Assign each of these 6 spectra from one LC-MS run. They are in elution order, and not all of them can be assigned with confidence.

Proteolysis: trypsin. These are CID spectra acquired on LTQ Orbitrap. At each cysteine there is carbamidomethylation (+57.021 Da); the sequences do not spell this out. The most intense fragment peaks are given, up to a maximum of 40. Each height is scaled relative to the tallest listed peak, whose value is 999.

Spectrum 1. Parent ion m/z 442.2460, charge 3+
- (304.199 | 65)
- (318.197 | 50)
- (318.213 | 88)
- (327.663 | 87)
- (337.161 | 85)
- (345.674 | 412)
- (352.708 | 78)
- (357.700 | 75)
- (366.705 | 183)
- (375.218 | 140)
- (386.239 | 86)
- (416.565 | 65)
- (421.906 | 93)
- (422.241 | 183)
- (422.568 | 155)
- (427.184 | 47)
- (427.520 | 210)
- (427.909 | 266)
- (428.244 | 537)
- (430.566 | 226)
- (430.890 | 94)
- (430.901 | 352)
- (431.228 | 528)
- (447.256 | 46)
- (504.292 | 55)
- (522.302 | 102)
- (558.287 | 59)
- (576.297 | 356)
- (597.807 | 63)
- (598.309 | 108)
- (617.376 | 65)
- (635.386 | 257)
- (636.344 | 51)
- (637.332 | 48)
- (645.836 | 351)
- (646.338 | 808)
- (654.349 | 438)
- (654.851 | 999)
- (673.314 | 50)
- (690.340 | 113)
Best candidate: IAHVTLNEEK[Carbamyl]K
Confidence in the match: probable, 85%
Could also be: none of these (unlikely, 15%)
PTMs: carbamylation on K10 | Share of listed intensity explained: 33% | Precursor neutral mass: 1323.716 Da
Fragment assignments:
431.228,b8-NH3++
345.674,y5++
576.297,y4
635.386,b6
366.705,b7-NH3++
375.218,b7++
690.340,y5
522.302,b5
318.213,y2
337.161,y5-NH3++
617.376,b6-H2O
597.807,y10-NH3++
558.287,y4-H2O
504.292,b5-H2O
673.314,y5-NH3
318.197,b6++
447.256,y3

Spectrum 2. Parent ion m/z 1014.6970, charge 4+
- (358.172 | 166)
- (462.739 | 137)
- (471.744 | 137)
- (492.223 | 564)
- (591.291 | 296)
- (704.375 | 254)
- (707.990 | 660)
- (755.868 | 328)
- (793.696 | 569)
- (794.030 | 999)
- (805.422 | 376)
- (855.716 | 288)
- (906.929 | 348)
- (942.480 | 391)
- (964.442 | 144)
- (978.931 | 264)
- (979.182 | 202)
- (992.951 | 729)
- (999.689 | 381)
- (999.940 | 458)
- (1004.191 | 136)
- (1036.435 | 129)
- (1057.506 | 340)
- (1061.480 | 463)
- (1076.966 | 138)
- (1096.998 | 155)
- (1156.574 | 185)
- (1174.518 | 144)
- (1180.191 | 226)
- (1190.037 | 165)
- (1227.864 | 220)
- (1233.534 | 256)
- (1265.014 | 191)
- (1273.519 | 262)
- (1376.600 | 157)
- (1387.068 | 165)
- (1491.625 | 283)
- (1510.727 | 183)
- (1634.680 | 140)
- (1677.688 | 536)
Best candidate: [Carbamyl]-TNVCGMIQGTRDDADWAHGDSSQPEQVDHTLVGQCK
Confidence in the match: possible, 40%
Could also be: none of these (possible, 60%)
Precursor neutral mass: 4054.759 Da
Fragment assignments:
794.030,y21+++ isotope
992.951,y18++
707.990,y19+++
793.696,y21+++
492.223,y4
1677.688,b15
1061.480,y19++
942.480,y8
805.422,y7
906.929,y16++
1057.506,y9
755.868,y13++
591.291,y5
855.716,y23+++
1491.625,b13
1273.519,b23++
1233.534,y33+++
704.375,y6
1180.191,y32+++
1265.014,b23-NH3++
1156.574,y10
1510.727,y13
358.172,b3
1190.037,y21++
1376.600,b12
1096.998,y20++
964.442,y17++
462.739,y8-H2O++
471.744,y8++
1036.435,b18++

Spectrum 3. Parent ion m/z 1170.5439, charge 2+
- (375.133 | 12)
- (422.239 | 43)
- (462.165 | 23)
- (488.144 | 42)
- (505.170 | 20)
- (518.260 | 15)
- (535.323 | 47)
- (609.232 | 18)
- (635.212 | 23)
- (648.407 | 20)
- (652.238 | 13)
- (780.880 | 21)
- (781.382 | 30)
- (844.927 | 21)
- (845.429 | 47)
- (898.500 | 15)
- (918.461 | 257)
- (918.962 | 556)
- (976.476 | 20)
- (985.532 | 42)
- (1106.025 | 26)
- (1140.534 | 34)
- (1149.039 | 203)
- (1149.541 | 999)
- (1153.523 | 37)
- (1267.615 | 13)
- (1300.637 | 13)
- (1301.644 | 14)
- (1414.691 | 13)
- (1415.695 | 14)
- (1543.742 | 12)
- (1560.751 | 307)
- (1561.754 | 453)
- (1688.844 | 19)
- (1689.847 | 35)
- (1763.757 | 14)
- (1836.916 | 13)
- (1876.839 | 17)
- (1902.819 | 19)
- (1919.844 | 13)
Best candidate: [Carbamyl]-SCVDFKPYEGESSYIIFQK
Confidence in the match: likely, 75%
Could also be: none of these (unlikely, 25%)
Precursor neutral mass: 2339.073 Da
Fragment assignments:
918.962,y15++ isotope
1561.754,y13 isotope
1560.751,y13
918.461,y15++
535.323,y4
422.239,y3
985.532,y8
1689.847,y14 isotope
781.382,y13++ isotope
844.927,y14++
780.880,y13++
505.170,b4
648.407,y5
1688.844,y14
898.500,y7
518.260,int(KPYE)
1301.644,y11 isotope
652.238,b5
1300.637,y11
375.133,int(CVD)

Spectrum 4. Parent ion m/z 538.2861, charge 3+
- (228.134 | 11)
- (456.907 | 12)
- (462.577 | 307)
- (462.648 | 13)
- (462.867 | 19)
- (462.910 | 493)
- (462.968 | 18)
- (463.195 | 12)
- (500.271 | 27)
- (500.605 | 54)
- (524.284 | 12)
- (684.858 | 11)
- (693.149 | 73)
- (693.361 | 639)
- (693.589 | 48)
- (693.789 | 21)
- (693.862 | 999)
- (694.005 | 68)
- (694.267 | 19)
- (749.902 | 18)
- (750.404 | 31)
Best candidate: no peptide assigned
Precursor neutral mass: 1611.836 Da

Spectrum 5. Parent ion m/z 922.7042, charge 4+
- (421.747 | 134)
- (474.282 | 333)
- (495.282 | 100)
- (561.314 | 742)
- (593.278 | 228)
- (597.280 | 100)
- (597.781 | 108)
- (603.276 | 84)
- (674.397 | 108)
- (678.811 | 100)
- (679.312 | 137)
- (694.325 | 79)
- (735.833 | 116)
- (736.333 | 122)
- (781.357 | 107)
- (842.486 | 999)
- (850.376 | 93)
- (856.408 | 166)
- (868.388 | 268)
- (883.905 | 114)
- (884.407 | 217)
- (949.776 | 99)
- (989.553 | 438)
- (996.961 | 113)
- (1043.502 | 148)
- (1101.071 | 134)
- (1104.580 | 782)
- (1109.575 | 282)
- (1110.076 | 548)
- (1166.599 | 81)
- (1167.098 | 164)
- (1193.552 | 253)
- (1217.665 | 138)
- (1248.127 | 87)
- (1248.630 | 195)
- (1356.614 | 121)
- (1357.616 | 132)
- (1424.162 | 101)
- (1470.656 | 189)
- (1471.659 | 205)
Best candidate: unidentified
Precursor neutral mass: 3686.788 Da

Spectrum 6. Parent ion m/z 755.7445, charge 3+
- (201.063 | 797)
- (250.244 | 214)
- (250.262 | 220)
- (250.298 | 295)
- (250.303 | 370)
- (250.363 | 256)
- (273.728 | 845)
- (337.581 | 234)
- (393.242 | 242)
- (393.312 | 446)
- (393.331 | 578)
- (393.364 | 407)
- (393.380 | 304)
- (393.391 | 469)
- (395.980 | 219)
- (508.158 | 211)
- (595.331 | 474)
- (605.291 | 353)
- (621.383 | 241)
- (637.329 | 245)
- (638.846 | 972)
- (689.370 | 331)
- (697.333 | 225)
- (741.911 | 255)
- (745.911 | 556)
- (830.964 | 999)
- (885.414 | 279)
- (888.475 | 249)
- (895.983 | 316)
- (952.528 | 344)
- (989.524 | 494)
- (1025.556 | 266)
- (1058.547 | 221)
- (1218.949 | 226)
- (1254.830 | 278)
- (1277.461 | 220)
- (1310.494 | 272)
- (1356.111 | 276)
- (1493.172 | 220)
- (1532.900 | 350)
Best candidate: no reliable match
Precursor neutral mass: 2264.212 Da